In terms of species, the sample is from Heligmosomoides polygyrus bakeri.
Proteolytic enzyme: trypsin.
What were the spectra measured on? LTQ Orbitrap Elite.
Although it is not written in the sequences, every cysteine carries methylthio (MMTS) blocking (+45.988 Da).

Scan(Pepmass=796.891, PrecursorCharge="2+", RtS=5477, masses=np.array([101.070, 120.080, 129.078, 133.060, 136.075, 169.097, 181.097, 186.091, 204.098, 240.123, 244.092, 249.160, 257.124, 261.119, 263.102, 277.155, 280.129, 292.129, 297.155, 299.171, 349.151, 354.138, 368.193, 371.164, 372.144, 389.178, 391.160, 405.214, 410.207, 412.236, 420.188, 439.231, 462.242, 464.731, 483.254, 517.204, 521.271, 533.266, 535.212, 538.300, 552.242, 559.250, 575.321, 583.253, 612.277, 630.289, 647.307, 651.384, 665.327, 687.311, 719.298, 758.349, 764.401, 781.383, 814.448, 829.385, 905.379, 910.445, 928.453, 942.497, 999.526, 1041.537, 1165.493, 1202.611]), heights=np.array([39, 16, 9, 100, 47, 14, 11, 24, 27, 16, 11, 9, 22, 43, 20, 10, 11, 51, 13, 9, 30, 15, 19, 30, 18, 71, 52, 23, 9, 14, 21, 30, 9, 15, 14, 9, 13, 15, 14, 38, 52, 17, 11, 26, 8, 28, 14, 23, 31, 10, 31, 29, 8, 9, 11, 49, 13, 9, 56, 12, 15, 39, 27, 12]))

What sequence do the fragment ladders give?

A precursor at m/z 796.891 with charge 2+ means a neutral mass of 1591.767 Da.

y series (read from the C-terminus; start 19.018, water plus a proton):
y1 133.060: +114.042 = N
y2 204.098: +71.038 = A
y3 261.119: +57.021 = G
y4 389.178: +128.059 = Q
y5 552.242: +163.064 = Y
y6 665.327: +113.085 = L/I
y7 764.401: +99.074 = V
y ion 1202.611: +438.210 = residues not identified by this step
Last y ion to MH+: 390.16 = residues not identified by this step

For the b series, read from the N-terminus and start from a proton (1.007):
b2 263.102: +262.095 = possibly C(+45.99) + L/I, or D + F, or M + M (order not shown)
b3 391.160: +128.058 = Q
b5 559.250: +168.090 = possibly A + P (order not shown)
b6 630.289: +71.039 = A
b7 687.311: +57.022 = G
b8 758.349: +71.038 = A
b9 829.385: +71.036 = A
b10 928.453: +99.068 = V
b11 1041.537: +113.084 = L/I

Putting the steps together: <262.095>Q<168.090>AGAAVLYQGAN. This is not a full sequence. Mass does not tell L from I, so L stands for either.

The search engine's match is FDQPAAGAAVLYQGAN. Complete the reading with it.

FD weighs 262.095, for the gap of 262.095.
PA weighs 168.090, for the gap of 168.090.
The peptide's calculated mass is 1591.763 Da.

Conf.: 0.99
Peak identities: 101.070 imm Q, 120.080 imm F, 133.060 y1, 136.075 imm Y, 169.097 internal PA, 204.098 y2, 244.092 y3-NH3, 249.160 internal LY-CO, 257.124 internal QGA, 261.119 y3, 263.102 b2, 277.155 internal LY, 292.129 internal YQ, 297.155 internal QPA, 299.171 internal GAAV, 349.151 internal YQG, 368.193 internal QPAA, 389.178 y4, 391.160 b3, 405.214 internal LYQ, 420.188 internal YQGA, 439.231 internal PAAGAA, 535.212 y5-NH3, 552.242 y5, 559.250 b5, 612.277 b6-H2O, 630.289 b6, 665.327 y6, 687.311 b7, 758.349 b8, 764.401 y7, 829.385 b9, 910.445 b10-H2O, 928.453 b10, 1041.537 b11, 1202.611 y13